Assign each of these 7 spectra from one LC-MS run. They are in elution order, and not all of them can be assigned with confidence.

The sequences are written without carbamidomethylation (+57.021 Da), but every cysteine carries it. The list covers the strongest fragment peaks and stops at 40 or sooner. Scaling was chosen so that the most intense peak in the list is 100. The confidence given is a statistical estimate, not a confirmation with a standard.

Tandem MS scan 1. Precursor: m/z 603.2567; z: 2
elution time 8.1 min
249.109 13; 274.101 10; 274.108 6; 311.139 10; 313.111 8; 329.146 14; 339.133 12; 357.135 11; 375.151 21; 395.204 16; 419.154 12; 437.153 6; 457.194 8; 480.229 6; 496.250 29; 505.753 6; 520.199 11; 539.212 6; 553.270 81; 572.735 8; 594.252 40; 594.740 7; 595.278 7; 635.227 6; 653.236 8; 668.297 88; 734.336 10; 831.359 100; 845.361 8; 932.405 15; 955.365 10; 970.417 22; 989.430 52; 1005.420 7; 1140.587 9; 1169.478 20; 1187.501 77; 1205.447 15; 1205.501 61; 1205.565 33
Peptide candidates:
#1 TDGTYDGTYGR, 0.99
Identified fragments:
249.109 13 "?"; 274.101 10 "b3"; 274.108 6 "?"; 311.139 10 "?"; 313.111 8 "?"; 329.146 14 "?"; 339.133 12 "?"; 357.135 11 "b4-H2O"; 375.151 21 "b4"; 395.204 16 "y3"; 419.154 12 "?"; 437.153 6 "?"; 457.194 8 "?"; 480.229 6 "?"; 496.250 29 "y4"; 505.753 6 "?"; 520.199 11 "b5-H2O"; 539.212 6 "?"; 553.270 81 "y5"; 572.735 8 "?"; 594.252 40 "prec-H2O(2+)"; 594.740 7 "prec-NH3(2+)"; 595.278 7 "?"; 635.227 6 "b6-H2O"; 653.236 8 "b6"; 668.297 88 "y6"; 734.336 10 "?"; 831.359 100 "y7"; 845.361 8 "?"; 932.405 15 "y8"; 955.365 10 "?"; 970.417 22 "?"; 989.430 52 "y9"; 1005.420 7 "?"; 1140.587 9 "?"; 1169.478 20 "?"; 1187.501 77 "?"; 1205.447 15 "?"; 1205.501 61 "prec"; 1205.565 33 "?"

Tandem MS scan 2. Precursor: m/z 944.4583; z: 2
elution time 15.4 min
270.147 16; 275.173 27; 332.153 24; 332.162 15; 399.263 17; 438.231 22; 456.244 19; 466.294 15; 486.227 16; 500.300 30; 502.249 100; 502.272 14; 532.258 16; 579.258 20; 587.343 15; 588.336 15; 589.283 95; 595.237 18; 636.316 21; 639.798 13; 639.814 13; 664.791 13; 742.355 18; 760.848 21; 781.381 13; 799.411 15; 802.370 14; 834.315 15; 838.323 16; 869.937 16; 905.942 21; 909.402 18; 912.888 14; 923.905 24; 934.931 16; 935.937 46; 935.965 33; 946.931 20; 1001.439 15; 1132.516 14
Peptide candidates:
#1 VSVLTSTGDDNPISPEEK, 0.90
Identified fragments:
270.147 16 "?"; 275.173 27 "?"; 332.153 24 "?"; 332.162 15 "?"; 399.263 17 "b4"; 438.231 22 "?"; 456.244 19 "?"; 466.294 15 "?"; 486.227 16 "?"; 500.300 30 "b5"; 502.249 100 "y4"; 502.272 14 "?"; 532.258 16 "?"; 579.258 20 "?"; 587.343 15 "b6"; 588.336 15 "?"; 589.283 95 "y5"; 595.237 18 "?"; 636.316 21 "?"; 639.798 13 "?"; 639.814 13 "?"; 664.791 13 "?"; 742.355 18 "?"; 760.848 21 "?"; 781.381 13 "?"; 799.411 15 "y7"; 802.370 14 "?"; 834.315 15 "?"; 838.323 16 "?"; 869.937 16 "?"; 905.942 21 "?"; 909.402 18 "?"; 912.888 14 "?"; 923.905 24 "?"; 934.931 16 "?"; 935.937 46 "prec-NH3(2+)"; 935.965 33 "?"; 946.931 20 "?"; 1001.439 15 "?"; 1132.516 14 "?"

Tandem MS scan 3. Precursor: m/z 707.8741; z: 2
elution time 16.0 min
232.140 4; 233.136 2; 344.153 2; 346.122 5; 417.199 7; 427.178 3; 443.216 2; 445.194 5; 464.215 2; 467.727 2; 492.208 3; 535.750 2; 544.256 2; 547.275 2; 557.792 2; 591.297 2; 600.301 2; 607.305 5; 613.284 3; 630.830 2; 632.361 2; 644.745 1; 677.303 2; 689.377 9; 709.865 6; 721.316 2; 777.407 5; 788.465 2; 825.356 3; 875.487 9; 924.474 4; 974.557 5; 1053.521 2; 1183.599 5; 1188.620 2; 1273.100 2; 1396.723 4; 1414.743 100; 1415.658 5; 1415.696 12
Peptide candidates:
#1 RIIPCLDVTDGR, 0.60
Identified fragments:
232.140 4 "y2"; 233.136 2 "?"; 344.153 2 "?"; 346.122 5 "?"; 417.199 7 "?"; 427.178 3 "?"; 443.216 2 "?"; 445.194 5 "?"; 464.215 2 "?"; 467.727 2 "?"; 492.208 3 "?"; 535.750 2 "?"; 544.256 2 "?"; 547.275 2 "y5"; 557.792 2 "?"; 591.297 2 "?"; 600.301 2 "?"; 607.305 5 "?"; 613.284 3 "?"; 630.830 2 "?"; 632.361 2 "?"; 644.745 1 "?"; 677.303 2 "?"; 689.377 9 "?"; 709.865 6 "?"; 721.316 2 "?"; 777.407 5 "?"; 788.465 2 "?"; 825.356 3 "?"; 875.487 9 "?"; 924.474 4 "?"; 974.557 5 "?"; 1053.521 2 "?"; 1183.599 5 "b10"; 1188.620 2 "?"; 1273.100 2 "?"; 1396.723 4 "?"; 1414.743 100 "prec"; 1415.658 5 "?"; 1415.696 12 "?"

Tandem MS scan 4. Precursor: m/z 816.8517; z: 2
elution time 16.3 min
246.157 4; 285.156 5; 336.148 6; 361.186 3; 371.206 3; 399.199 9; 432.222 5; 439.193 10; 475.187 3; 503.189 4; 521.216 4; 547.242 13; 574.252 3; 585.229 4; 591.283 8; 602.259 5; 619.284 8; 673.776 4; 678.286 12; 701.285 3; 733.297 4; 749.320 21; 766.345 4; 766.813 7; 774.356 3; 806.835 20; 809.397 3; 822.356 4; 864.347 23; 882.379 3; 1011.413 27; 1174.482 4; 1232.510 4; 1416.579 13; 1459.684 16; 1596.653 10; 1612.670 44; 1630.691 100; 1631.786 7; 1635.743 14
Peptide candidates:
#1 GVDTEAHTGAM[+15.9949]DAEGR, 0.90
Identified fragments:
246.157 4 "?"; 285.156 5 "?"; 336.148 6 "?"; 361.186 3 "y3"; 371.206 3 "?"; 399.199 9 "?"; 432.222 5 "y4"; 439.193 10 "?"; 475.187 3 "?"; 503.189 4 "?"; 521.216 4 "?"; 547.242 13 "y5"; 574.252 3 "?"; 585.229 4 "?"; 591.283 8 "?"; 602.259 5 "?"; 619.284 8 "?"; 673.776 4 "?"; 678.286 12 "?"; 701.285 3 "b14(2+)"; 733.297 4 "?"; 749.320 21 "?"; 766.345 4 "?"; 766.813 7 "?"; 774.356 3 "?"; 806.835 20 "?"; 809.397 3 "?"; 822.356 4 "y8"; 864.347 23 "?"; 882.379 3 "?"; 1011.413 27 "?"; 1174.482 4 "?"; 1232.510 4 "?"; 1416.579 13 "?"; 1459.684 16 "?"; 1596.653 10 "?"; 1612.670 44 "?"; 1630.691 100 "?"; 1631.786 7 "?"; 1635.743 14 "?"

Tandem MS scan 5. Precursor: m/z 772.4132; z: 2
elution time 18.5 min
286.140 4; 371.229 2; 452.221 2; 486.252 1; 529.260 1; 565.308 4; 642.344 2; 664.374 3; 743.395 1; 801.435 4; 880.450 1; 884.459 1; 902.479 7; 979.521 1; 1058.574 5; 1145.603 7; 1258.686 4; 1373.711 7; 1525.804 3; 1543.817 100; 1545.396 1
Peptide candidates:
#1 GIDISGVTHVINYR, 0.99
Identified fragments:
286.140 4 "b3"; 371.229 2 "?"; 452.221 2 "y3"; 486.252 1 "b5"; 529.260 1 "?"; 565.308 4 "y4"; 642.344 2 "b7"; 664.374 3 "y5"; 743.395 1 "b8"; 801.435 4 "y6"; 880.450 1 "b9"; 884.459 1 "?"; 902.479 7 "y7"; 979.521 1 "b10"; 1058.574 5 "y9"; 1145.603 7 "y10"; 1258.686 4 "y11"; 1373.711 7 "y12"; 1525.804 3 "?"; 1543.817 100 "prec"; 1545.396 1 "?"

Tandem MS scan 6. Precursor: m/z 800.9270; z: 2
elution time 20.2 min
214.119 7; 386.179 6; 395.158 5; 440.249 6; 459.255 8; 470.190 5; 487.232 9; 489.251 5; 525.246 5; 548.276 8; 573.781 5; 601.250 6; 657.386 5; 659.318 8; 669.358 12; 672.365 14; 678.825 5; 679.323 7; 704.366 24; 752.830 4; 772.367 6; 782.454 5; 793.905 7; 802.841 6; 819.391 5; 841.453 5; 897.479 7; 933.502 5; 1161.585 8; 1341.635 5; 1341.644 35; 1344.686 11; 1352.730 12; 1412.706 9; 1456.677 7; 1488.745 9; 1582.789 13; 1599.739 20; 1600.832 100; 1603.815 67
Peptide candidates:
#1 TFHGIILDPPTFSR, 0.90
Identified fragments:
214.119 7 "?"; 386.179 6 "b3"; 395.158 5 "?"; 440.249 6 "?"; 459.255 8 "?"; 470.190 5 "?"; 487.232 9 "?"; 489.251 5 "?"; 525.246 5 "?"; 548.276 8 "?"; 573.781 5 "?"; 601.250 6 "?"; 657.386 5 "?"; 659.318 8 "?"; 669.358 12 "b6"; 672.365 14 "?"; 678.825 5 "?"; 679.323 7 "?"; 704.366 24 "y6"; 752.830 4 "?"; 772.367 6 "?"; 782.454 5 "b7"; 793.905 7 "?"; 802.841 6 "?"; 819.391 5 "y7"; 841.453 5 "?"; 897.479 7 "b8"; 933.502 5 "?"; 1161.585 8 "?"; 1341.635 5 "?"; 1341.644 35 "?"; 1344.686 11 "?"; 1352.730 12 "y12"; 1412.706 9 "?"; 1456.677 7 "?"; 1488.745 9 "?"; 1582.789 13 "?"; 1599.739 20 "?"; 1600.832 100 "prec"; 1603.815 67 "?"

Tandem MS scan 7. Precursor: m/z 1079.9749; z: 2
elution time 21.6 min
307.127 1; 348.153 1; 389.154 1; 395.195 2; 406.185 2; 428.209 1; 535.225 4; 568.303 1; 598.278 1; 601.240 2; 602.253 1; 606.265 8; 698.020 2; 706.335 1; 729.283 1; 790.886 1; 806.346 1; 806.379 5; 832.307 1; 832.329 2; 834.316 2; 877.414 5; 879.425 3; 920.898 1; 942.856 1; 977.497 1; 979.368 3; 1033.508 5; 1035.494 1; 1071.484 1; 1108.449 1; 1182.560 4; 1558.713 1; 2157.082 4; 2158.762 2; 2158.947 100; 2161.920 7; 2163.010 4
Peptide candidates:
#1 ALDGEDCAFFGVATVAEACR, 0.90
Identified fragments:
307.127 1 "?"; 348.153 1 "?"; 389.154 1 "y3-NH3"; 395.195 2 "?"; 406.185 2 "y3"; 428.209 1 "?"; 535.225 4 "y4"; 568.303 1 "?"; 598.278 1 "?"; 601.240 2 "b6"; 602.253 1 "?"; 606.265 8 "y5"; 698.020 2 "?"; 706.335 1 "?"; 729.283 1 "?"; 790.886 1 "?"; 806.346 1 "?"; 806.379 5 "y7"; 832.307 1 "b8"; 832.329 2 "?"; 834.316 2 "?"; 877.414 5 "y8"; 879.425 3 "?"; 920.898 1 "?"; 942.856 1 "?"; 977.497 1 "?"; 979.368 3 "b9"; 1033.508 5 "y10"; 1035.494 1 "?"; 1071.484 1 "?"; 1108.449 1 "b10-H2O"; 1182.560 4 "?"; 1558.713 1 "y14"; 2157.082 4 "?"; 2158.762 2 "?"; 2158.947 100 "prec"; 2161.920 7 "?"; 2163.010 4 "?"

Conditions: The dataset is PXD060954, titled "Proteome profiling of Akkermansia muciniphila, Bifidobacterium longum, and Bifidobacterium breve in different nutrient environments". The sample derives from Akkermansia muciniphila ATCC BAA-835. The sample: strain: ATCC BAA-835; treatment: monoculture; medium: BHI base medium; material: cell pellet; time: 24 h. For digestion, trypsin was used. Source instrument: timsTOF Pro.